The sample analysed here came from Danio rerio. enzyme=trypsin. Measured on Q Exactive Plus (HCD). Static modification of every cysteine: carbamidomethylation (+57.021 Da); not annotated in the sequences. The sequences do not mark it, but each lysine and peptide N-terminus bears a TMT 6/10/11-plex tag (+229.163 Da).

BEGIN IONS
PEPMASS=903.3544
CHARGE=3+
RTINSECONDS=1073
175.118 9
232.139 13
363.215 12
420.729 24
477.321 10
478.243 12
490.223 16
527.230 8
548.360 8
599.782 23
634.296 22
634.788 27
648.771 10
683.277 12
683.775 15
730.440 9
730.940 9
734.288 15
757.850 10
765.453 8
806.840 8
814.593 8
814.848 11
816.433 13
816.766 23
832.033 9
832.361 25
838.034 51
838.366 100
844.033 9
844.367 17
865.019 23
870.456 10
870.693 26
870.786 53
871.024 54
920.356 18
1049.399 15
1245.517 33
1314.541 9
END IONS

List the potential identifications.
AQRAS[Phospho]DNEDS[Phospho]PVEADEDEEGR - 99%

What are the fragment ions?
m/z 175.118: y1
m/z 232.139: y2
m/z 363.215: b5-H3PO4++
m/z 420.729: b6-H3PO4++
m/z 490.223: y4
m/z 599.782: b9-H3PO4++
m/z 648.771: b9++
m/z 683.277: b10-H3PO4++
m/z 683.775: b10-H3PO4++ isotope
m/z 734.288: y6
m/z 870.693: prec-H3PO4+++
m/z 871.024: prec-H3PO4+++ isotope
m/z 920.356: y8
m/z 1049.399: y9
m/z 1245.517: y11
m/z 1314.541: y12-H3PO4

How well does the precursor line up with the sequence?
-2.7 ppm, based on a calculated m/z of 903.3568.